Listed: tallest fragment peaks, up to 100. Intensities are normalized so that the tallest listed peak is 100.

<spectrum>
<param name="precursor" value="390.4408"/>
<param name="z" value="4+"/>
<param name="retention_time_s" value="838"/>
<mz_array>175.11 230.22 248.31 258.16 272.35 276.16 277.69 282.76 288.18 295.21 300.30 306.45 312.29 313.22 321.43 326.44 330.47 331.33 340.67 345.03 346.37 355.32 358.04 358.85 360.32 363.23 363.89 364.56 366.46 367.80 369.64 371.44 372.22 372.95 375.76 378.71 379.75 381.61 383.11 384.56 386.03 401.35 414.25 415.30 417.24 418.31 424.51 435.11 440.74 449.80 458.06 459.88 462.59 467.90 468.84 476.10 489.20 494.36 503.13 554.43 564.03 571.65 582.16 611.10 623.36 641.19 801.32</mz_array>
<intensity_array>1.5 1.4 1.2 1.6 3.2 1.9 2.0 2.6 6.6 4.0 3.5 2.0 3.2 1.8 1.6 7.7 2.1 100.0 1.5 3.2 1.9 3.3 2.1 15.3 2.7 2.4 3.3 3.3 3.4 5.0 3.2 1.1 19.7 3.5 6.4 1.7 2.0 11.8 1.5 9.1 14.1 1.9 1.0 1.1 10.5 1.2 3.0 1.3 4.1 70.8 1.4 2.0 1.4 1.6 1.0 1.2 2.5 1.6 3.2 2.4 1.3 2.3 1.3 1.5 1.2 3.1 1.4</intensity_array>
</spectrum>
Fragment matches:
mz,ion
288.18,y_2+
331.33,b_3++
381.61,b_7+++
417.24,y_3+
418.31,y_3+ M+1
449.80,y_7++
459.88,b_5++
554.43,y_4+
641.19,y_5+
Rank 1: (tmt)-RC(cam)DPC(cam)SHELR 0.99
Modifications: a TMT 6/10/11-plex tag on the N-terminus, carbamidomethylation on C2 and carbamidomethylation on C5
Calculated mass: 1557.7343 Da
Intensity explained: 53%
Cleavages seen: 5 of 9
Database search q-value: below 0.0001
Observed mass: 1557.734 Da
Stretches of unproven order: R1-D3, P4-C5, L9-R10

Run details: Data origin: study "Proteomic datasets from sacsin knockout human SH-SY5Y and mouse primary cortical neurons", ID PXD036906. Organism of origin: Mus musculus. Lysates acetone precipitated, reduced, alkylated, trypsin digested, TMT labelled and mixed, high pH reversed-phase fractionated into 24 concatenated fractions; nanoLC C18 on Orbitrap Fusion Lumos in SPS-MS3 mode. enzyme=trypsin. The fragments were produced by CID. Fragment tolerance: 0.5 m/z.